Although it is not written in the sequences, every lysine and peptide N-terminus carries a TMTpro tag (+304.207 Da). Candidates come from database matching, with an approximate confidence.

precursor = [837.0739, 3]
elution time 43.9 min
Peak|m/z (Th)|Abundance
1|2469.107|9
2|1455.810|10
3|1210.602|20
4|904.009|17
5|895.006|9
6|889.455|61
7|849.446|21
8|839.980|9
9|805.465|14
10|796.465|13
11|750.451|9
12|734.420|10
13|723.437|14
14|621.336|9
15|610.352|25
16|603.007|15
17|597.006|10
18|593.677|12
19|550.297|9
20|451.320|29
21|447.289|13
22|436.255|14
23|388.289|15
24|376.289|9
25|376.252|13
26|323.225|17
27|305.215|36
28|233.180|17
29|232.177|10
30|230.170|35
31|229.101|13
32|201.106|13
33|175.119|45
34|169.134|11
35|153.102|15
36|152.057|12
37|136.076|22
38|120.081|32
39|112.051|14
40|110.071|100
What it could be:
* AAYLNMSEDPSHPSMALNTR (confidence 0.90)
Modified residues: only the fixed ones | Chemical formula: C100[13C]7H170N28[15N]2O35S2 | Precursor mass error: -2.5 ppm | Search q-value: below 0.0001 | Protein match: Chromodomain-helicase-DNA-binding protein 4 (CHD4, Q14839) | Protein's organism: Homo sapiens | Observed mass: 2508.200 Da | Residues whose order the peaks leave open: N5-D9, P10-H12, P13-T19
Peak labels:
110.071  H immonium
136.076  Y immonium
175.119  y1
305.215  intact tag
376.252  b1
447.289  b2
610.352  b3
723.437  b4
889.455  y8
1210.602  y11

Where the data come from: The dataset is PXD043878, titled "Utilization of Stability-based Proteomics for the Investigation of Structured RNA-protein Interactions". The sample under study is from Homo sapiens. LNCaP nuclear lysates treated with RNA ligands; SPROX, TPP or triple helix pulldown; iFASP digestion, TMT 16-plex labelling, offline C18 cleanup; LC-MS/MS on Orbitrap Exploris 480. Recorded for this sample: strain: LNCaP; material: nuclear lysate. Proteins were subjected to digestion with trypsin. The peptide ions were fragmented by HCD; the mass spectrometer was Orbitrap Exploris 480.